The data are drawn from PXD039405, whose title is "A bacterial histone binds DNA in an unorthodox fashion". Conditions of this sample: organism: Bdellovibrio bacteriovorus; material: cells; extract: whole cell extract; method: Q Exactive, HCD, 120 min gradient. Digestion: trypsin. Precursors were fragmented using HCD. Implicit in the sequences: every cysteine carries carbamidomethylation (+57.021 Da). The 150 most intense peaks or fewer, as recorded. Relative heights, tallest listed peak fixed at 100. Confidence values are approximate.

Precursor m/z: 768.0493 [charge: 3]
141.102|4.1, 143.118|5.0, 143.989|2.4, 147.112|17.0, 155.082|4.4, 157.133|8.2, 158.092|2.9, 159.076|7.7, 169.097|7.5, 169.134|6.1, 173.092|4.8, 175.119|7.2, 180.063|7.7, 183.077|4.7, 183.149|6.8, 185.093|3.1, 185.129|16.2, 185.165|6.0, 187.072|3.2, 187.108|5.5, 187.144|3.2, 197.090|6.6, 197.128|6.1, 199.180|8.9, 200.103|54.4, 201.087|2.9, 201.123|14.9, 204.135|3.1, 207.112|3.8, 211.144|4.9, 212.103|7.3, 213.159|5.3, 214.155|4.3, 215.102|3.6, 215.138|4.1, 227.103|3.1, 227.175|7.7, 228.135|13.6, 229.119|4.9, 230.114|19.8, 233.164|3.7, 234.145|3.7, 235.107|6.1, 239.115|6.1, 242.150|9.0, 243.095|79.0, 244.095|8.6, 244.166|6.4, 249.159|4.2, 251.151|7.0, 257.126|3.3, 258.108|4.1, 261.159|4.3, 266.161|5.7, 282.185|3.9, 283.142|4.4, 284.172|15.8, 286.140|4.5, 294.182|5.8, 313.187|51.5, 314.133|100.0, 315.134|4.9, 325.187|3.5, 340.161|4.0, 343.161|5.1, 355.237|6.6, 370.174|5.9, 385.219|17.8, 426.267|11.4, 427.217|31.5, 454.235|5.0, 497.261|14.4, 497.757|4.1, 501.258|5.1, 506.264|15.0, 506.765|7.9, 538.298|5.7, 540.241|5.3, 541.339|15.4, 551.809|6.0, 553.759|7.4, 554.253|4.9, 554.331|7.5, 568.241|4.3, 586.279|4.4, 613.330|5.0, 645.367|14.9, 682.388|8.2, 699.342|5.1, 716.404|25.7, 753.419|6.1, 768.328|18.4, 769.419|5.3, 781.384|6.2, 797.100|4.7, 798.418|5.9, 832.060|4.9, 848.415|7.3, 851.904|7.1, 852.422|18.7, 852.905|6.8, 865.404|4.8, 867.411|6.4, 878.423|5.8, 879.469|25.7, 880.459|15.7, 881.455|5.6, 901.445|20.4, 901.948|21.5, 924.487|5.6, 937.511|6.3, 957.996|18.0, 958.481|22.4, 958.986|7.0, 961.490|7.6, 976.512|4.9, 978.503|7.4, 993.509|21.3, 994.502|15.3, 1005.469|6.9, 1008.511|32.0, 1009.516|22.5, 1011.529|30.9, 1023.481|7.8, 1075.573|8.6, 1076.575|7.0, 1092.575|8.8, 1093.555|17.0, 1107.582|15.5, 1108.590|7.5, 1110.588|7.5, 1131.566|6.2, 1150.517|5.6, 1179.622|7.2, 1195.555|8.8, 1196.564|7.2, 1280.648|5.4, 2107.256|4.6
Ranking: {"SATQLVDSAQTAVEYAFLTHK plus a sodium ion in place of a proton (+21.982 Da), site not determined": "90%"}
Organism: Bdellovibrio bacteriovorus
Assigned peaks:
* 147.112 = y1
* 159.076 = b2
* 266.161 = y2-18
* 284.172 = y2
* 370.174 = b4-18
* 385.219 = y3
* 645.367 = y5
* 716.404 = y6
* 851.904 = y15^2
* 879.469 = y7
* 901.445 = y16^2
* 901.948 = y16^2 isotope
* 1005.469 = b10-18
* 1008.511 = y8
* 1009.516 = y8 isotope
* 1023.481 = b10
* 1107.582 = y9
* 1108.590 = y9 isotope
* 1195.555 = b12
* 1196.564 = b12 isotope